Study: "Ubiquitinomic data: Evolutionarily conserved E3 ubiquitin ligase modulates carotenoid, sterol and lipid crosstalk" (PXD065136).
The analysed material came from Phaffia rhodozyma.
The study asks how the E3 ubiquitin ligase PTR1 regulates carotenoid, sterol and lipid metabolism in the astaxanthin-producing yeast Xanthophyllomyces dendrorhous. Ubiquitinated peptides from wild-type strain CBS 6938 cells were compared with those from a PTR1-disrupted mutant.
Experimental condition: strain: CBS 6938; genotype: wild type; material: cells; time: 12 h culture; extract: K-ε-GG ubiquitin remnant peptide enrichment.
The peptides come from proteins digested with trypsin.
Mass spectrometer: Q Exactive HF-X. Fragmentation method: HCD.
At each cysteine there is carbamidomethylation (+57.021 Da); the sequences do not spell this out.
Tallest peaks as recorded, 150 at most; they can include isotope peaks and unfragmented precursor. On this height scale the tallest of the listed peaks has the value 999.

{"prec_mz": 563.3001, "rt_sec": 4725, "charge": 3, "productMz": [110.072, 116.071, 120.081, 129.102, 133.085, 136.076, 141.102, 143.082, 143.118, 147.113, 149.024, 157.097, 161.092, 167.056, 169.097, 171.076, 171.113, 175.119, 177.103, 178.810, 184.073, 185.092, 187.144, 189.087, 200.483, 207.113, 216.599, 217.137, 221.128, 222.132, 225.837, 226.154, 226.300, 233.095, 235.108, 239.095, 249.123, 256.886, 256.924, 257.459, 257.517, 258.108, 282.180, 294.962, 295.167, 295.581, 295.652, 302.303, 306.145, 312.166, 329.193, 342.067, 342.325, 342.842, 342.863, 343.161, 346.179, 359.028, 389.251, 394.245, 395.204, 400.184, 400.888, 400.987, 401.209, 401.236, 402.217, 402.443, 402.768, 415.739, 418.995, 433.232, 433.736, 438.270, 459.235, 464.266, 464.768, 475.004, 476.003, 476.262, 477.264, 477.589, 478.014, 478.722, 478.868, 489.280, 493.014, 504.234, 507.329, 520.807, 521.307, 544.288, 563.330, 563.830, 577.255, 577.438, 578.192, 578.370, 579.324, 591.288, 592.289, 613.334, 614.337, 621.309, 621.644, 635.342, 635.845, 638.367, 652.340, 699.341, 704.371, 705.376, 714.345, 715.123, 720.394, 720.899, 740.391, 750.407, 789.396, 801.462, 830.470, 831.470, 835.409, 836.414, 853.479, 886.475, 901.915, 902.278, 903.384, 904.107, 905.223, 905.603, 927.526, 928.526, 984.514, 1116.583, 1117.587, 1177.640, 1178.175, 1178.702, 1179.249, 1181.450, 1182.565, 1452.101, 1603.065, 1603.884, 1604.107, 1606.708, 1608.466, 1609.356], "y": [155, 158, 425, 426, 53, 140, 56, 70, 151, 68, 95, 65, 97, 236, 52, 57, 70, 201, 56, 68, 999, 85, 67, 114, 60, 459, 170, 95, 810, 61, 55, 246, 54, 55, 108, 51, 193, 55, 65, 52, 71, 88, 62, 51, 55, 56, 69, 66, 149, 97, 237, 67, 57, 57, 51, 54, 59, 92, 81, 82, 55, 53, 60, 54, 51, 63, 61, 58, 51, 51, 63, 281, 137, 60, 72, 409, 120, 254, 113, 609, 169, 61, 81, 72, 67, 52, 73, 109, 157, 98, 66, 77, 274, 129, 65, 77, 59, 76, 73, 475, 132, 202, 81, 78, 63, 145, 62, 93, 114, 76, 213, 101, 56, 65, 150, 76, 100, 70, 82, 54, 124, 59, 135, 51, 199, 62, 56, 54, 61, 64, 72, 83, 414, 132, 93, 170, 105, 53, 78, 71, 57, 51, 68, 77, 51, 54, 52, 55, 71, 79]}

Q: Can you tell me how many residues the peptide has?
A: The peptide is 16 residues long.

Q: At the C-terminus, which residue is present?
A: Arginine (R).

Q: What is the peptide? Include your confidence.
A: STSAPKPAIMIDFPGR
P(correct): 99%

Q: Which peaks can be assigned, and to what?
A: 120.081 is immonium F, 161.092 is a2, 171.076 is b2-H2O, 175.119 is y1, 189.087 is b2, 258.108 is b3-H2O, 282.180 is int PAI, 312.166 is y3-NH3, 329.193 is y3, 394.245 is int APKP, 459.235 is y4-NH3, 476.262 is y4, 477.264 is y4 M+1, 507.329 is int PKPAI, 591.288 is y5, 592.289 is y5 M+1, 638.367 is int PKPAIM, 704.371 is y6, 705.376 is y6 M+1, 740.391 is b8, 750.407 is y14 2+, 835.409 is y7, 836.414 is y7 M+1, 853.479 is b9, 984.514 is b10, 1116.583 is y10, 1117.587 is y10 M+1

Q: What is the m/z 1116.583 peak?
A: Ion y10 is the peak at m/z 1116.583: the last 10 residues (PAIMIDFPGR), charge 1+.